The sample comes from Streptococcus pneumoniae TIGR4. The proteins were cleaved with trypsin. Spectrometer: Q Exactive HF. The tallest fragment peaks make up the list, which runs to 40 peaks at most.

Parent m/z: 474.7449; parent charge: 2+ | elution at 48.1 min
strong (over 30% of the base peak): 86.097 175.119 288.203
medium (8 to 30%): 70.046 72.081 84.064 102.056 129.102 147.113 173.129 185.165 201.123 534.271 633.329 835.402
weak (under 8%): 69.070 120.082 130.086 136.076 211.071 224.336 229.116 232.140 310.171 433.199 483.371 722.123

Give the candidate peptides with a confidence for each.
ISDVMLDR
ID confidence: 98%
Alternative assignments: nothing close

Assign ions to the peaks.
Imm-V (72.081), Imm-L/I (86.097), a2+ (173.129), y1+ (175.119), b2+ (201.123), LD internal (229.116), y4+ (534.271), y5+ (633.329), y7+ (835.402)